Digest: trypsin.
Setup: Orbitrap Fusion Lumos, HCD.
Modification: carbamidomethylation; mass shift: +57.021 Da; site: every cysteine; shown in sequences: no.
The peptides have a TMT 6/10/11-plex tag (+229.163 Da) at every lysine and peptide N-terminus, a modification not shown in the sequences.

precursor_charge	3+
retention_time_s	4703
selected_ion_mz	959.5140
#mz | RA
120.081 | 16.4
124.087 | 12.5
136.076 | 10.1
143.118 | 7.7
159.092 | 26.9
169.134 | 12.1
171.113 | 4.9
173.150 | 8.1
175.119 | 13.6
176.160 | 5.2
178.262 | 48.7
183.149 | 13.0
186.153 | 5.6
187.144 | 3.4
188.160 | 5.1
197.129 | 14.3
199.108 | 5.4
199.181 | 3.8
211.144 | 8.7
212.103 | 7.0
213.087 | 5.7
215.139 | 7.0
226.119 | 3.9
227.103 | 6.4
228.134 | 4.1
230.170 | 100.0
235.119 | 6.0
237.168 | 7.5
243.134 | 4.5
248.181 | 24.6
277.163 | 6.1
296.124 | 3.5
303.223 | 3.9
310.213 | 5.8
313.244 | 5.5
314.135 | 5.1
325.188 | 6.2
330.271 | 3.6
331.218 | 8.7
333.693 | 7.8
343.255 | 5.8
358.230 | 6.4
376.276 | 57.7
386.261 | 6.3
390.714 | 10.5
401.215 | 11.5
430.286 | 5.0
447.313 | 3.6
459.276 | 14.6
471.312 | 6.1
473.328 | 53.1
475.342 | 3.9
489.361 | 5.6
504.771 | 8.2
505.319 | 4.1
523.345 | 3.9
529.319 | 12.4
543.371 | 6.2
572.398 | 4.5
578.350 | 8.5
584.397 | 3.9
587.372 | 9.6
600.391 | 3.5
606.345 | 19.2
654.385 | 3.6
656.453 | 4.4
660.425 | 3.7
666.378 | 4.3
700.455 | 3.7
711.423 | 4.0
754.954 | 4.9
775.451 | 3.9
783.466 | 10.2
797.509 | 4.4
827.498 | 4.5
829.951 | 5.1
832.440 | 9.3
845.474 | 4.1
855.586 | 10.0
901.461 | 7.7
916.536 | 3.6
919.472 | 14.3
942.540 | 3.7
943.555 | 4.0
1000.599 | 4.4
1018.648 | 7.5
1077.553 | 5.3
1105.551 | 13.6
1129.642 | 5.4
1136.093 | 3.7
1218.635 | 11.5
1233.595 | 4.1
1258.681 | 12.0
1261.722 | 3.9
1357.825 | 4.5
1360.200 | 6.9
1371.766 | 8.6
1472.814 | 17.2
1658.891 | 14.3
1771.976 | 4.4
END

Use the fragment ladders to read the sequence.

The neutral mass is 2875.520 Da for the 3+ precursor at m/z 959.5140.

The y ladder begins at 19.018 (water plus a proton) and is read from the C-terminus:
y1 175.119: +156.101 = R
y3 401.215: +226.096 = a gap that may be E + P (this step gives no order)
y 1000.599: +599.384 = an open gap
y 1129.642: +129.043 = E
y 1258.681: +129.039 = E
y 1371.766: +113.085 = L/I
y 1472.814: +101.048 = T
y 1658.891: +186.077 = W
y 1771.976: +113.085 = L/I
Gap between the last y ion and the whole peptide (MH+): 1104.55 = an open gap

b-ion series, N-terminus onward, starting at 1.007 (a proton):
b1 331.218: +330.211 = T with the terminal +229.16
b2 459.276: +128.058 = Q
b3 606.345: +147.069 = F
b5 832.440: +226.095 = a gap that may be E + P (this step gives no order)
b6 919.472: +87.032 = S
b7 1105.551: +186.079 = W
b8 1218.635: +113.084 = L/I

Putting the steps together: TQF[226.095 Da]SWLWTLEE[599.384 Da][226.096 Da]R. This is not a full sequence. L is written for L/I.

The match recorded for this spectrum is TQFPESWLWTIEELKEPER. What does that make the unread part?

- PE: calculated 226.095, observed 226.095
- LK(+229.16)E: calculated 599.385, observed 599.384
- PE: calculated 226.095, observed 226.096
The whole peptide comes to 2875.516 Da, against 2875.520 measured.

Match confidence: 0.99
Explained peaks: imm F at 120.081; imm W at 159.092; y1 at 175.119; intact tag at 230.170; PES-H2O internal at 296.124; a1 at 303.223; PES internal at 314.135; b1 at 331.218; y3 at 401.215; b2 at 459.276; a3 at 578.350; ELK internal at 600.391; b3 at 606.345; y11^2 at 829.951; b5 at 832.440; b6-H2O at 901.461; b6 at 919.472; y6 at 1000.599; a7 at 1077.553; b7 at 1105.551; y7 at 1129.642; y16^2 at 1136.093; b8 at 1218.635; y8 at 1258.681; y9 at 1371.766; y10 at 1472.814; y11 at 1658.891; y12 at 1771.976